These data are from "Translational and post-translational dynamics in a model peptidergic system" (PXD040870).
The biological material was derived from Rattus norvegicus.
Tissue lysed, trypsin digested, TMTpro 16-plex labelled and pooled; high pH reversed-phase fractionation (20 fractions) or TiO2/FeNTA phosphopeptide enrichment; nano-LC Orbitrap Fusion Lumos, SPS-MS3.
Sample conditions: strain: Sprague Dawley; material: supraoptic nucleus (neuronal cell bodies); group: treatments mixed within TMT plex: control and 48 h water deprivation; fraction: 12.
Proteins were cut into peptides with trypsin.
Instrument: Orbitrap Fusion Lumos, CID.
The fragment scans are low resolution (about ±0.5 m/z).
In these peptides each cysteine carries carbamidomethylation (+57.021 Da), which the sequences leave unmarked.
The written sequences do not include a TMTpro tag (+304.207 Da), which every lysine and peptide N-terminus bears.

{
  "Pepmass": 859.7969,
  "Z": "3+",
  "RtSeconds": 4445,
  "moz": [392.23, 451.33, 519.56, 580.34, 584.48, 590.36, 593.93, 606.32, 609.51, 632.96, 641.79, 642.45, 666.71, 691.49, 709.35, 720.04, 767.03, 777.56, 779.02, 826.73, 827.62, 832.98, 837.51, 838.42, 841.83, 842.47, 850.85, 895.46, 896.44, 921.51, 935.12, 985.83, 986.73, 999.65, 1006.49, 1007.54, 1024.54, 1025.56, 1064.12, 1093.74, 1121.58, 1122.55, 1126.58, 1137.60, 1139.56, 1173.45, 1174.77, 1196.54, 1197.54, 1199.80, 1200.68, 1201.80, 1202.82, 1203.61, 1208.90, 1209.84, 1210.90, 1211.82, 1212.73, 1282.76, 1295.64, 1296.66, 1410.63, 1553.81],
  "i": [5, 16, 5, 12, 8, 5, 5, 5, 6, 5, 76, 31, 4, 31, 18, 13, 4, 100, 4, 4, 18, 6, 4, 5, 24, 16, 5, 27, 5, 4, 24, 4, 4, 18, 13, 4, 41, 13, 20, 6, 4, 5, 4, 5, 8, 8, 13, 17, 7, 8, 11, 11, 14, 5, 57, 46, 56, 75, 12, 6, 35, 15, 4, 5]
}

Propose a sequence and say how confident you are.
STLKEDVGDEGEEEK
Chance of being right: 99%

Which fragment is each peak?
{"b1": 392.23, "y1": 451.33, "y2": 580.34, "b5²⁺": 584.48, "b3": 606.32, "b6²⁺": 641.79, "b7²⁺": 691.49, "y3": 709.35, "b8²⁺": 720.04, "b9²⁺": 777.56, "b10-H2O²⁺": 832.98, "y4": 838.42, "b10²⁺": 841.83, "y5": 895.46, "y5 iso1": 896.44, "b12²⁺": 935.12, "y12²⁺": 986.73, "b13²⁺": 999.65, "y6-H2O": 1006.49, "y6": 1024.54, "y6 iso1": 1025.56, "b14²⁺": 1064.12, "y14²⁺": 1093.74, "y7-H2O": 1121.58, "y7-NH3": 1122.55, "y7": 1139.56, "y8": 1196.54, "y8 iso1": 1197.54, "b6": 1282.76, "y9": 1295.64, "y9 iso1": 1296.66, "y10": 1410.63, "b9": 1553.81}

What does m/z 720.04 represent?
That peak, m/z 720.04, is b8²⁺: the first 8 residues (STLKEDVG), charge 2+.

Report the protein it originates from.
Cytoplasmic dynein 1 heavy chain 1 (Dync1h1, P38650), residues 80 to 94; the same sequence is also encoded elsewhere (other genes: 1).

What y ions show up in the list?
y1, y2, y3, y4, y5, y6, y7, y8, y9, y10, y12 and y14.